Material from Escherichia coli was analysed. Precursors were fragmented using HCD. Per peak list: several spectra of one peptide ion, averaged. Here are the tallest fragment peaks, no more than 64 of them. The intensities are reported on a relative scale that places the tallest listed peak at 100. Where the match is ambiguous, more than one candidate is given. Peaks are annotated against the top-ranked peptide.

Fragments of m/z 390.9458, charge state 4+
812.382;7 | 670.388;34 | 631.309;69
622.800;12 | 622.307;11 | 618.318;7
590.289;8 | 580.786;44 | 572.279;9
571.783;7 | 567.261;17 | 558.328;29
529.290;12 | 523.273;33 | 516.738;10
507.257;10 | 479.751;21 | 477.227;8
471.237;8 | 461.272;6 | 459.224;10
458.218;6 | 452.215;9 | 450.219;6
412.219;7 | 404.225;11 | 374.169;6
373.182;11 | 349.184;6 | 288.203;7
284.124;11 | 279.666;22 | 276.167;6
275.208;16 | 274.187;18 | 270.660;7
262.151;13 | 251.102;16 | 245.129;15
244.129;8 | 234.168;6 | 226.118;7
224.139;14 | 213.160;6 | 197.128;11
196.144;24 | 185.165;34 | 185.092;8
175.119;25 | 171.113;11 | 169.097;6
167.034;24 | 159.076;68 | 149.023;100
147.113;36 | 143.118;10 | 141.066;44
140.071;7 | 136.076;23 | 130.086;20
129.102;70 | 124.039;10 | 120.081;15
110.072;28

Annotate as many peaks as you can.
{"y1": 147.113, "y5": 590.289, "y9^2": 523.273, "y9^3": 349.184, "y10^2": 580.786, "y11^2": 631.309, "b2": 171.113, "y1-H2O": 129.102, "y1-NH3": 130.086, "y2-H2O": 244.129, "y10-H2O^2": 571.783, "y11-H2O^2": 622.307, "y11-NH3^2": 622.800, "a2": 143.118, "y10-H2O^2 13C": 572.279}

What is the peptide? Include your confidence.
- IGETN(deam)GRLEGDRDK | almost certain, 98%

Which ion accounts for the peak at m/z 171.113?
m/z 171.113: b2, the first 2 residues (IG), charge 1+.

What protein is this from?
Protein UshA (ushA, P07024), residues 364 to 377.

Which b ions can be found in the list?
b2.

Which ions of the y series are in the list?
y1, y5, y9, y10 and y11.